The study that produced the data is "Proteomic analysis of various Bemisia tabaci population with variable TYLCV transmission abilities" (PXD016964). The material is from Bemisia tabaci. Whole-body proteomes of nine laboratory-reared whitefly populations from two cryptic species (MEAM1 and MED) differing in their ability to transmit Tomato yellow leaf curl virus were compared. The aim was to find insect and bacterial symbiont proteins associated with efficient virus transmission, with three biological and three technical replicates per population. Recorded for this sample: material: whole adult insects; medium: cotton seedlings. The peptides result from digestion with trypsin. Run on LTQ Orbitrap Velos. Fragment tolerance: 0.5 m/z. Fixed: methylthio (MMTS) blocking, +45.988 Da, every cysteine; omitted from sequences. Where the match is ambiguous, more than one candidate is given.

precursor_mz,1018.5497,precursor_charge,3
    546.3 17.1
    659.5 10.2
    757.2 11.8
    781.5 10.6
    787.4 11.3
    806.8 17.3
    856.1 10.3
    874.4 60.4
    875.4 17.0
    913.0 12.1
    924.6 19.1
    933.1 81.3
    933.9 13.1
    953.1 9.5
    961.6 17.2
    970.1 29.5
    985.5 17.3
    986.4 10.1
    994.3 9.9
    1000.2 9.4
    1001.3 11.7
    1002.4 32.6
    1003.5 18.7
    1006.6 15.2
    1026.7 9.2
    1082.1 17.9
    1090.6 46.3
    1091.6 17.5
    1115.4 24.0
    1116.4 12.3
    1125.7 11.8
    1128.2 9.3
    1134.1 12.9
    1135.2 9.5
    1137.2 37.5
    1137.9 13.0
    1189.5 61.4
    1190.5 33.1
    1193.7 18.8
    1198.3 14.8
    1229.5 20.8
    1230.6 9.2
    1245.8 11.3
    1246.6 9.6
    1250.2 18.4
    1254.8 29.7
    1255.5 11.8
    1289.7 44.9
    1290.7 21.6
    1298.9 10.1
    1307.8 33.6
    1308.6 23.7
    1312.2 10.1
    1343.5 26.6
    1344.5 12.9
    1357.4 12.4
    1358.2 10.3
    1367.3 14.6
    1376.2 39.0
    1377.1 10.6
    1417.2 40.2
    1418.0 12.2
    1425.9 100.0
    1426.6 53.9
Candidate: INLVDILGDHVPPEVVNNLQSQIDQVGK (99%)
Molecular formula: C134H221N37O44 | Monoisotopic mass: 3052.6193 Da | Error: +2.6 ppm | Matched intensity: 63% | Bond coverage: 18 of 27 | From protein: Uncharacterized protein (BEMITA_LOCUS3654, A0A9P0A2D7) | Organism: Bemisia tabaci
Assigned peaks: y5 = 546.3, b14++ = 757.2, b7 = 781.5, y7 = 787.4, y8 = 874.4, y8 iso1 = 875.4, b17++ = 913.0, y17++ = 933.1, b18++ = 970.1, y9 = 1002.4, y9 iso1 = 1003.5, b19++ = 1026.7, b20++ or b10 = 1090.6, y10 = 1115.4, y10 iso1 = 1116.4, b21++ = 1134.1, y21++ = 1137.2, b11 = 1189.5, b11 iso1 = 1190.5, y22++ = 1193.7, b22++ = 1198.3, y11 = 1229.5, y11 iso1 = 1230.6, y23++ = 1250.2, b23++ = 1254.8, y24++ = 1307.8, b24++ = 1312.2, y12 = 1343.5, y12 iso1 = 1344.5, y25++ = 1357.4, b25++ = 1376.2, b26++ = 1425.9